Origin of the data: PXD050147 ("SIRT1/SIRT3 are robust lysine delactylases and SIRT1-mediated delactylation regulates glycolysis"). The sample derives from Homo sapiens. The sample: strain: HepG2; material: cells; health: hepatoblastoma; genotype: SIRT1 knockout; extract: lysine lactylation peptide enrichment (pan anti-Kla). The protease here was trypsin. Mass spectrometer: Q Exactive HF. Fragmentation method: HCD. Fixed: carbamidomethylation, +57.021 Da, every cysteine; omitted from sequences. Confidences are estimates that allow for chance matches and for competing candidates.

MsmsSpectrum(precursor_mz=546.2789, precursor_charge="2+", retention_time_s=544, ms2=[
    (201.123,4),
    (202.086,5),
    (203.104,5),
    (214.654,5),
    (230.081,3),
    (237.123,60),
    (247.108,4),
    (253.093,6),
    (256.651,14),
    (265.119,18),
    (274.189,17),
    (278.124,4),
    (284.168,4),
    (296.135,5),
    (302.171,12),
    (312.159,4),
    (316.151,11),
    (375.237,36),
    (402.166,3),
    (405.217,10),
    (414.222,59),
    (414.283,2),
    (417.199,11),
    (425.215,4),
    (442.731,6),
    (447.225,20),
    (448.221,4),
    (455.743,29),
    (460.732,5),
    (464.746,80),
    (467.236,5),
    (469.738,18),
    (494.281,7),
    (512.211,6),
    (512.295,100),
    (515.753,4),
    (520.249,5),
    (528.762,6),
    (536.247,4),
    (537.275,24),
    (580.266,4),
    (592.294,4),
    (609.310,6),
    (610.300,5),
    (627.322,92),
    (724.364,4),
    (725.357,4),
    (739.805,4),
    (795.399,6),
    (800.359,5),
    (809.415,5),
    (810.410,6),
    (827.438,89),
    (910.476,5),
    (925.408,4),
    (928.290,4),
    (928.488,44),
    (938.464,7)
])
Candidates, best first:
1) YTK(lac)DHTVR	0.75
Observed mass: 1090.543 Da
Annotated peaks: y4 512.295, y5 627.322, y6 827.438, y7++ 464.746, a2 237.123, y6++ 414.222, y7 928.488, y3 375.237, y7-H2O++ 455.743, prec-H2O++ 537.275, b3-H2O 447.225, b2 265.119, y2 274.189, y4++ 256.651, int TK(lac) 302.171, int K(lac)D 316.151, int TK(lac)D 417.199, y6-H2O++ 405.217, y4-H2O 494.281, y5-H2O 609.310, y6-NH3 810.410, int DH 253.093, y5-NH3 610.300, y7-H2O 910.476, b6-H2O 800.359, int TV 201.123, b2-H2O 247.108, b4 580.266